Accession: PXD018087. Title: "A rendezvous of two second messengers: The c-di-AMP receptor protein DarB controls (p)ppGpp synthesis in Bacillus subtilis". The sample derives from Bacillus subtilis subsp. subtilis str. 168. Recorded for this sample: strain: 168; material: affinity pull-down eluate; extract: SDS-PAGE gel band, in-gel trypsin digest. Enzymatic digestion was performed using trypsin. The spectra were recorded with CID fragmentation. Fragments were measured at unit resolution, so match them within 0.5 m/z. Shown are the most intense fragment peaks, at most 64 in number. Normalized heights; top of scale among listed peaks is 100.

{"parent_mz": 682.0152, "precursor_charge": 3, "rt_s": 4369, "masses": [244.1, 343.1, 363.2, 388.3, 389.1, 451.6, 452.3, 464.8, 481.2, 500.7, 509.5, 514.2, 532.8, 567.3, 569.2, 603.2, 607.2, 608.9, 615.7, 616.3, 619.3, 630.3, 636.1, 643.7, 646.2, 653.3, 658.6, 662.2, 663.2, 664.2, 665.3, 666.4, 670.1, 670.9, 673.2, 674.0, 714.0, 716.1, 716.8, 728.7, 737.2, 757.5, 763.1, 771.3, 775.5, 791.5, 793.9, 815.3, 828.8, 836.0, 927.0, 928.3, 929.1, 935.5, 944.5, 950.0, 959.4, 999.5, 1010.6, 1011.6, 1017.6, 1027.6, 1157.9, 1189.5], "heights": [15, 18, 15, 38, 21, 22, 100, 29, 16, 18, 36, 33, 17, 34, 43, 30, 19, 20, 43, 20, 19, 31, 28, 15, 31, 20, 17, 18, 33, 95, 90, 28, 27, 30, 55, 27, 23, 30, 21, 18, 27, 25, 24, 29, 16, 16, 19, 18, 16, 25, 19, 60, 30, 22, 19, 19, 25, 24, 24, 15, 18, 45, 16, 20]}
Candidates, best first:
1) SASQENVVIVDQSDIANVR	0.99
Modifications: none; Calculated monoisotopic mass: 2043.0233 Da; Error: +0.2 ppm; Intensity explained: 29%; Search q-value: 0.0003; Protein's organism: Bacillus subtilis; Neutral mass: 2043.024 Da; Residues whose order the peaks leave open: S1-Q4, N6-V7, D11-Q12, S13-D14, I15-A16, N17-V18
Peak annotations: 388.3 y3 +NVR, 1017.6 y9, 509.5 y9++, 615.7 y11++ +IV, 771.3 y14++ +NVV, 836.0 y15++ +E, 716.1 b7, 815.3 b8 +V, 928.3 b9 +I, 464.8 b9++, 1027.6 b10 +V, 514.2 b10++, 636.1 b12++ +DQ, 737.2 b14++ +SD, 828.8 b16++ +IA, 935.5 b18++ +NV, 929.1 b9 isotope